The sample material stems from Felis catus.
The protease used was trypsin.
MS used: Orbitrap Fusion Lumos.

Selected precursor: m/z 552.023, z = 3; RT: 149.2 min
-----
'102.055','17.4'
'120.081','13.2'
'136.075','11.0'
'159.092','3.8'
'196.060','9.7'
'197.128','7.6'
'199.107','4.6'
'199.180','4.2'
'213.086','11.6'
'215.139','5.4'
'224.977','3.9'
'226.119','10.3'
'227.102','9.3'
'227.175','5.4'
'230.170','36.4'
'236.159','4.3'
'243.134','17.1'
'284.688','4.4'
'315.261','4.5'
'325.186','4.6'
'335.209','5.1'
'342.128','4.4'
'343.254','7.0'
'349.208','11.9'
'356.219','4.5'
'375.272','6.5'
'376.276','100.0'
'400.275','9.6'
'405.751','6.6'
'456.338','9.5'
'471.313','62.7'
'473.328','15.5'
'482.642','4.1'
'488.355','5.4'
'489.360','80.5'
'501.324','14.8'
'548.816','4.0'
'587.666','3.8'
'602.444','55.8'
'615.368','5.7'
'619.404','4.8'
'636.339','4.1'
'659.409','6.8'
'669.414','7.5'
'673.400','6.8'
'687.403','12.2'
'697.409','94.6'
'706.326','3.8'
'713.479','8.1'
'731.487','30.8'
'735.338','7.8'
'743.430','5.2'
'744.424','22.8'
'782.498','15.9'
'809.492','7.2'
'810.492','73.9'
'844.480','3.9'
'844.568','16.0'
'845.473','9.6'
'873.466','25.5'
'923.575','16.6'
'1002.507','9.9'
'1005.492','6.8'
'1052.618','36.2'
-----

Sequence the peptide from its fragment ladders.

Precursor m/z 552.023 at 3+ works out to 1653.047 Da neutral mass.

y ladder (C-terminus first), start = water + proton (19.018):
y1 376.276: +357.258 = K(+229.16)
y2 489.360: +113.084 = L/I
y3 602.444: +113.084 = L/I
y4 731.487: +129.043 = E
y5 844.568: +113.081 = L/I
Whole peptide (MH+) minus the last y ion: 809.49 = an unread stretch

b series from the N-terminal end, starting value H+ (1.007):
b1 343.254: +342.247 = L/I with the terminal +229.16
b2 471.313: +128.059 = Q
b4 697.409: +226.096 = perhaps E + P (order unknown)
b5 810.492: +113.083 = L/I
b6 923.575: +113.083 = L/I
b7 1052.618: +129.043 = E
(MH+ - H2O) less the final b ion: 583.43 = an unread stretch

Together the steps give [TMT6plex]-LQ[gap 226.096]LLELLK[TMT6plex], with each open stretch written as its mass. I and L are not distinguished.

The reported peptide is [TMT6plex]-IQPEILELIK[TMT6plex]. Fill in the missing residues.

226.096 Da is PE, whose residues add up to 226.095.
Calculated mass 1653.048 Da; observed 1653.047 Da.

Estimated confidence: very strong, 99%
Peak annotations: immonium E at 102.055 | internal PE-CO at 199.107 | internal IL-CO at 199.180 | internal EI-CO at 215.139 | internal QP at 226.119 | internal PE at 227.102 | internal IL at 227.175 | tag ion at 230.170 | internal EI at 243.134 | a1 at 315.261 | b1 at 343.254 | internal EIL at 356.219 | y1 at 376.276 | b2 at 471.313 | y2 at 489.360 | y3 at 602.444 | a4 at 669.414 | b4 at 697.409 | y4-H2O at 713.479 | y4 at 731.487 | a5 at 782.498 | b5 at 810.492 | y5 at 844.568 | b6 at 923.575 | b7 at 1052.618